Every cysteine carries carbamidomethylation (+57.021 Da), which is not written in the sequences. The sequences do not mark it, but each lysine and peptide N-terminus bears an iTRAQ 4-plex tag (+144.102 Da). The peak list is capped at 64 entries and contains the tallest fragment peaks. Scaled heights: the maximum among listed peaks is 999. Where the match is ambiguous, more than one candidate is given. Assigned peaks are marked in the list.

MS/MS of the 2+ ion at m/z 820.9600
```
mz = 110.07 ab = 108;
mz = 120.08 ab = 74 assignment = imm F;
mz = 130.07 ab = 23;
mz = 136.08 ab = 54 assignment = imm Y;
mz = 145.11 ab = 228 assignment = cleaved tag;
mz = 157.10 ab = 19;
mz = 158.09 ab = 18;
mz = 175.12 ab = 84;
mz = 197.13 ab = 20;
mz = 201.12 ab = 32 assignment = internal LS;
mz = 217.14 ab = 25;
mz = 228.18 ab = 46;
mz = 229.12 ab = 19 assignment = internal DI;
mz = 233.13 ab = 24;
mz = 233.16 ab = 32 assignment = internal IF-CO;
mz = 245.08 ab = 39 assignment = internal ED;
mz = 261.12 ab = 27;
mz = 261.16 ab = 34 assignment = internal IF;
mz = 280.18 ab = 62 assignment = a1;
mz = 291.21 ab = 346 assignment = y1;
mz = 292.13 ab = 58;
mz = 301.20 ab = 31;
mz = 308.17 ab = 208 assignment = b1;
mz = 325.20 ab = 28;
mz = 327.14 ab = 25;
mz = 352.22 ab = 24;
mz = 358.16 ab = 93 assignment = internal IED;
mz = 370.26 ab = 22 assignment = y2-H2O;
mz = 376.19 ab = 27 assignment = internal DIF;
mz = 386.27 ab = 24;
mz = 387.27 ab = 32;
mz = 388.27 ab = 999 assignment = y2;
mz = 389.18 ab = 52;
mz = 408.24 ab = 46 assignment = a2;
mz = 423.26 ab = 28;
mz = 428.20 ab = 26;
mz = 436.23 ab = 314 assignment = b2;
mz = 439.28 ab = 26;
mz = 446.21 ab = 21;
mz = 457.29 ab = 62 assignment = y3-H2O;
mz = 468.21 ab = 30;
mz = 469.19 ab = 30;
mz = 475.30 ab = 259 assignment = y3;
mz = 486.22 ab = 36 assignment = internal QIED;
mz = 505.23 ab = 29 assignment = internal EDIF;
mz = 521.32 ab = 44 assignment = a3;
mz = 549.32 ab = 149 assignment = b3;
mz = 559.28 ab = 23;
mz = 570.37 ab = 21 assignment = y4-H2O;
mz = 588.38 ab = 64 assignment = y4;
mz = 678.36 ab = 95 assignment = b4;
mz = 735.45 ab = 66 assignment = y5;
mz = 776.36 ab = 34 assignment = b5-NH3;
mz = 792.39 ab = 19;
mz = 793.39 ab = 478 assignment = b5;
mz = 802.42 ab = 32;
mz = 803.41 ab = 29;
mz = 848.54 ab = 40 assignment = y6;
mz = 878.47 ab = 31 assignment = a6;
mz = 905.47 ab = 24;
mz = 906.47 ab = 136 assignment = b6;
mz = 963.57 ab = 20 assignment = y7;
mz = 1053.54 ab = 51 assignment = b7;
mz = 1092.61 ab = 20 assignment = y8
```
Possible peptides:
1) YQIEDIFLSPK, 0.99
Mods: only the fixed ones; Theoretical neutral mass: 1639.9065 Da; Precursor mass error: -0.6 ppm; Share of listed intensity explained: 82%; Backbone bonds with an ion: 10 of 10; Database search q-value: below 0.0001; From protein: Testisin (Prss21, Q9JHJ7); Taxon: Mus musculus; Order not fixed by the main ion series: none

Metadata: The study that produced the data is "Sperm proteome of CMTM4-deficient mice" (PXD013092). This one is from Mus musculus. Experimental condition: material: sperm; itraq mix: Cmtm4 knockout and wild type. Cleaved with trypsin. Spectrometer: Q Exactive.